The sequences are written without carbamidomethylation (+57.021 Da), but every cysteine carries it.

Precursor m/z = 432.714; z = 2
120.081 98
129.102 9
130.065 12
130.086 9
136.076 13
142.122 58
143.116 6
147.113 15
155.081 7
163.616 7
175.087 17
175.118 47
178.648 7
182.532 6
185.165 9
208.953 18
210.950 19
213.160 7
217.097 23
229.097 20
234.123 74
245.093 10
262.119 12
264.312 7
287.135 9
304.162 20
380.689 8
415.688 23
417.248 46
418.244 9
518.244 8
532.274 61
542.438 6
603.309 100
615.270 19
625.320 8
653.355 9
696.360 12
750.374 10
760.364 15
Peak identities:
120.08,immonium F
175.12,y1
234.12,a2
245.09,b2-17
262.12,b2
287.14,y2-17
304.16,y2
417.25,y3
532.27,y4
603.31,y5
750.37,y6
Candidates: {"NFADIER": "99%"}
Mods: none
Bonds covered: 6 of 6
Protein: Dihydrolipoyllysine-residue succinyltransferase component of 2-oxoglutarate dehydrogenase complex, mitochondrial (DLST, P36957)
Location: 339-345
Measured neutral mass: 863.413 Da
Specificity: one end was not made by the enzyme

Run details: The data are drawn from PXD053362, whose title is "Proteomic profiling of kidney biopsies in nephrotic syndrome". The sample was taken from Homo sapiens. Kidney biopsies from children and adults with idiopathic nephrotic syndrome, classified as minimal change disease or focal segmental glomerulosclerosis across three age groups, were laser-microdissected into glomeruli and tubulointerstitium and analysed by label-free proteomics. The aim was to find proteomic patterns related to histological pattern and age. Experimental condition: material: laser-microdissected kidney biopsy tissue (FFPE); clinical group: idiopathic nephrotic syndrome. Proteolytic enzyme: trypsin. Fragmentation was carried out by HCD, with Orbitrap Exploris 480 as the instrument.